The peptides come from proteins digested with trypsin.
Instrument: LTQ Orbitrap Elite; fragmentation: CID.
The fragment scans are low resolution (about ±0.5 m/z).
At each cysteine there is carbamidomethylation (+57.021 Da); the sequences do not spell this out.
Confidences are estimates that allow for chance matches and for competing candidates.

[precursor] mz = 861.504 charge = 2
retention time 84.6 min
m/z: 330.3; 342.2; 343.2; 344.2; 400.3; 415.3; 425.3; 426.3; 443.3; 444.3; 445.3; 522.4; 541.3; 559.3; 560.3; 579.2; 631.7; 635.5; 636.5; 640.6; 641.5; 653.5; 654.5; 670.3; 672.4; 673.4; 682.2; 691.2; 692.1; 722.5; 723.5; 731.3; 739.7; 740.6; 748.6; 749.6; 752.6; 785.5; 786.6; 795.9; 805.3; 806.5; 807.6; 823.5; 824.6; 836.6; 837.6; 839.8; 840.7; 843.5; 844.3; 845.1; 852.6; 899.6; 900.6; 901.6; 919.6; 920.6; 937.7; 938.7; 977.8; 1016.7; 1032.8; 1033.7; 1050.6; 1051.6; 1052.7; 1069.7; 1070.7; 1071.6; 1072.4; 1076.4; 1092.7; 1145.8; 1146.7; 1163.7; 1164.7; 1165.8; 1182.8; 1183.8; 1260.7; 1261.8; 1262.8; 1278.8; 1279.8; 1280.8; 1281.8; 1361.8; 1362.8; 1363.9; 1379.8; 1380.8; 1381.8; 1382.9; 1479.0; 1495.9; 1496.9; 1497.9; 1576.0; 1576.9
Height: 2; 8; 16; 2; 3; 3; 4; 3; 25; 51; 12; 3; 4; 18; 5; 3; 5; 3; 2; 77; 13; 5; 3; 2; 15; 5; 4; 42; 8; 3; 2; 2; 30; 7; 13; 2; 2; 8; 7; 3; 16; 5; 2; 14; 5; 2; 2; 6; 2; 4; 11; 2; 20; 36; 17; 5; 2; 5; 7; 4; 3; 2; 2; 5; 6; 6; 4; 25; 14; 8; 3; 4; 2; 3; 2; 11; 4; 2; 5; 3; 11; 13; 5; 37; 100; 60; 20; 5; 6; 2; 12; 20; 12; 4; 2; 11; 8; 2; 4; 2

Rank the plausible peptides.
LLDTPIK[Acetyl]NLLDTPVK [0.99]

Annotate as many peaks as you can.
343.2: y3
444.3: y4
559.3: y5
672.4: y6
785.5: y7
899.6: y8
1069.7: y9
1182.8: y10
1279.8: y11
640.6: y11++
1380.8: y12
691.2: y12++
1495.9: y13
748.6: y13++
805.3: y14++
342.2: b3
443.3: b4
653.5: b6
823.5: b7
937.7: b8
1050.6: b9
1163.7: b10
1278.8: b11
1379.8: b12
1576.0: b14
541.3: y5-H2O
425.3: b4-H2O
522.4: b5-H2O
635.5: b6-H2O
919.6: b8-H2O
920.6: b8-NH3
1032.8: b9-H2O
1033.7: b9-NH3
1145.8: b10-H2O
1260.7: b11-H2O
1361.8: b12-H2O
415.3: a4
1261.8: y11-H2O or b11-NH3
852.6: p-H2O++
445.3: y4 13C
560.3: y5 13C
673.4: y6 13C
824.6: b7 13C
900.6: y8 13C
938.7: b8 13C
1070.7: y9 13C
1183.8: y10 13C
1280.8: y11 13C
1381.8: y12 13C
1496.9: y13 13C
1576.9: b14 13C

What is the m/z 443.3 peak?
At m/z 443.3 the ion is b4, which denotes the first 4 residues (LLDT), charge 1+.